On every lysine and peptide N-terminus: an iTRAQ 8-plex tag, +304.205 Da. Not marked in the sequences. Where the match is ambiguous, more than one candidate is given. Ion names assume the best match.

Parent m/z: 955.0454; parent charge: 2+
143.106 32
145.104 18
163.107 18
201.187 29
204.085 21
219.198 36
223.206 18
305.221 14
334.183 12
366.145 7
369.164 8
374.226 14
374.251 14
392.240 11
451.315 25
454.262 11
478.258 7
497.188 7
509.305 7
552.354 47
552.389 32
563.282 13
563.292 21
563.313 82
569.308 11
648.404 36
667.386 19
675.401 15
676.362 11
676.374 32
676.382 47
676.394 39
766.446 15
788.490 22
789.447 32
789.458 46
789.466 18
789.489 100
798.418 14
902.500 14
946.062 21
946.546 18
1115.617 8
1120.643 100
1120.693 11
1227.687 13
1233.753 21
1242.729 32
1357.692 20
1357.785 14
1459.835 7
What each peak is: y1 = 451.32 | y2 = 552.35 | y3 = 667.39 | y4 = 766.45 | y8 = 1120.64 | y9 = 1233.75 | b1 = 392.24 | b3 = 563.31 | b4 = 676.39 | b5 = 789.47 | b10 = 1242.73 | b11 = 1357.79 | precursor-H2O^2+ = 946.06 | precursor-NH3^2+ = 946.55 | PGTVV internal = 454.26
What it could be:
- SGNILPGTVVDTK (99%)
PTMs: only the fixed ones
Calculated mass: 1908.1142 Da
Mass error: -19.8 ppm
Cleavages seen: 8 of 12
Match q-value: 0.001
Order not shown by the fragments: G2-N3, P6-V9

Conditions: The sample comes from Arachis hypogaea. The sample: run type: fraction series; material: shell; extract: high-pH reversed-phase peptide fraction; itraq channels: mixed treatment conditions. Proteins were digested with trypsin. Data were collected on TripleTOF 5600.